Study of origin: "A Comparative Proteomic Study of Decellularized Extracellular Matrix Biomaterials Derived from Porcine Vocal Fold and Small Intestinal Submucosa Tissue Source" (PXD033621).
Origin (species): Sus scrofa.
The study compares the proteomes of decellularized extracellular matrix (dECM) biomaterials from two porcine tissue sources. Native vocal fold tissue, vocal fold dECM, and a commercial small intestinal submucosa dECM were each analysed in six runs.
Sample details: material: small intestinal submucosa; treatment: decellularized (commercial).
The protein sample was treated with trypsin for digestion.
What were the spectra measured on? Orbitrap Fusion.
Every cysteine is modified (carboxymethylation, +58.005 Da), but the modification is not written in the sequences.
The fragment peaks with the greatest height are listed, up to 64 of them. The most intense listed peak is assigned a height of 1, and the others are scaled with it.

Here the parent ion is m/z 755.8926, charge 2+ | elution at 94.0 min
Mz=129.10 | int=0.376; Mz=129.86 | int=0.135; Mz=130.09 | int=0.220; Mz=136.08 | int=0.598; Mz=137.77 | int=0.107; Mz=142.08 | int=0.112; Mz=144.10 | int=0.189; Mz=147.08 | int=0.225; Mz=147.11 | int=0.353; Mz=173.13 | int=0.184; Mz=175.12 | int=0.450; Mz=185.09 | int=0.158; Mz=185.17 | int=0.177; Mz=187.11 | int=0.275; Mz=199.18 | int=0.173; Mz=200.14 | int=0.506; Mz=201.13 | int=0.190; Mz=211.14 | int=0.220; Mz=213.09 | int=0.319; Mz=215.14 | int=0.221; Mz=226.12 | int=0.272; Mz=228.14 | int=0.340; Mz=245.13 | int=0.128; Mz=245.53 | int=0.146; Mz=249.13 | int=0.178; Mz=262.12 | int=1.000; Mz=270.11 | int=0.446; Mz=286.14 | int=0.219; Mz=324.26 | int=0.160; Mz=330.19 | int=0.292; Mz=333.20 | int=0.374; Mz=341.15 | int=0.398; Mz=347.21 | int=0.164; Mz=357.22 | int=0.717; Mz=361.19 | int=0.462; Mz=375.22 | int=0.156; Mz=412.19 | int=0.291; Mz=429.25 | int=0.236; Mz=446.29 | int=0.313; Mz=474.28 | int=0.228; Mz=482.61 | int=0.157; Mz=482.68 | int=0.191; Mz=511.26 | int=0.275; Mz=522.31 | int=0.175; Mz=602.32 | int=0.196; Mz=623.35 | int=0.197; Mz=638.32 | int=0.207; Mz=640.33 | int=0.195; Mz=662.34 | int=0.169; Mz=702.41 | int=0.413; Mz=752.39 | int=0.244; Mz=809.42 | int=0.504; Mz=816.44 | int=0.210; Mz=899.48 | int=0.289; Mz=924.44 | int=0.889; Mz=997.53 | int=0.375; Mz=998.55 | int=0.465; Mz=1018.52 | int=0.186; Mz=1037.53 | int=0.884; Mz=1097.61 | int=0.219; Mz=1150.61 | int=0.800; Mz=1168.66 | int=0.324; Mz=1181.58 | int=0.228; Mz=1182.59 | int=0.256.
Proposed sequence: GGFVLLDGETFEVK [near certain, 99%]
PTMs: none
Molecular formula: C70H107N15O22
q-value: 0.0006
Neutral mass: 1509.771 Da
Stretches of unproven order: G1-F3, T10-V13
Peak labels: y1-H2O+ (129.10), y1-NH3+ (130.09), y1+ (147.11), b3+ (262.12), internal LDG (286.14), a4+ (333.20), y3-H2O+ (357.22), b4+ (361.19), b5+ (474.28), y5+ (623.35), y6+ (752.39), y7+ (809.42), y8+ (924.44), y9+ (1037.53), y10+ (1150.61)
Apparently also in the isolation window: DPGAAVVFINDYVK [z=2] - b2+ (213.09), b3+ (270.11), b4+ (341.15), b5+ (412.19), b6+ (511.26), y5+ (638.32)